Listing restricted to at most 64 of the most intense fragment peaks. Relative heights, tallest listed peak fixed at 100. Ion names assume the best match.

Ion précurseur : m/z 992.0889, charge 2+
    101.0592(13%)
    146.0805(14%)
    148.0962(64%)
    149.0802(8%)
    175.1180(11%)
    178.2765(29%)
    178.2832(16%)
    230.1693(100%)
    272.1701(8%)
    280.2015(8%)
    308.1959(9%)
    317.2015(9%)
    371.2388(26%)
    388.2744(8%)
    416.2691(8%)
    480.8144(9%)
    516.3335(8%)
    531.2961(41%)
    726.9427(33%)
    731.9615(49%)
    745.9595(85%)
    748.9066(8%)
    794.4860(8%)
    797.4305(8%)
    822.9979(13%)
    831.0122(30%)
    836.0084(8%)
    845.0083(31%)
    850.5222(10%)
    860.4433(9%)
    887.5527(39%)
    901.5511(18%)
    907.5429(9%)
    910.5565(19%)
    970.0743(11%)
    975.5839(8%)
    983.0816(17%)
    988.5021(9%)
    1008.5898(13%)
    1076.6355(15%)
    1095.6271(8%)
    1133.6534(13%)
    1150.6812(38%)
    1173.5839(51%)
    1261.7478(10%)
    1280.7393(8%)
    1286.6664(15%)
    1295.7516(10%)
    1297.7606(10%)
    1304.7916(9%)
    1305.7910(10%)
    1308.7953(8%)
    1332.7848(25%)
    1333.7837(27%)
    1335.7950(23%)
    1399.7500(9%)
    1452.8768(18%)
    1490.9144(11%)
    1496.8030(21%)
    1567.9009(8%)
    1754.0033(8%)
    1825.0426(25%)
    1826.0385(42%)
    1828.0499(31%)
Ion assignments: 850.5222 = y5, 907.5429 = y6 +G, 1008.5898 = y7 +T, 1095.6271 = y8 +S, 1452.8768 = y9 +K(tmt), 726.9427 = y9^2+, 1567.9009 = y10 +D, 317.2015 = b1 +(tmt)-S, 416.2691 = b2 +V, 531.2961 = b3 +D, 975.5839 = b5 +K(tmt)S, 1076.6355 = b6 +T, 1133.6534 = b7 +G, 1490.9144 = b8 +K(tmt), 745.9595 = b8^2+, 794.4860 = b9^2+ +P, 845.0083 = b10^2+ +T, 901.5511 = b11^2+ +L, 836.0084 = b10-H2O^2+, 388.2744 = a2, 983.0816 = prec-H2O^2+, 516.3335 = internal TGK(tmt), 230.1693 = tag ion
Leading candidate: (tmt)-SVDK(tmt)STGK(tmt)PTLY
ID confidence: firm
Calculated monoisotopic mass: 1982.1657 Da; Explained intensity: 38%; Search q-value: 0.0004; Peptide ends: one end was not made by the enzyme; Order not shown by the fragments: none

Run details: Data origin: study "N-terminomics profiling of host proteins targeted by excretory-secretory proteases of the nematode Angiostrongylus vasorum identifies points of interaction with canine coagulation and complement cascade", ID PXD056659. The study covers Canis lupus familiaris and Angiostrongylus vasorum. Recorded for this sample: material: plasma (citrate); health: healthy; tmt channels: Angiostrongylus vasorum ESP-treated and PBS control, 5 dogs each; extract: post-polymer N-terminal peptides (TAILS). The sample was digested using trypsin. Data were collected with HCD fragmentation on Orbitrap Fusion Lumos.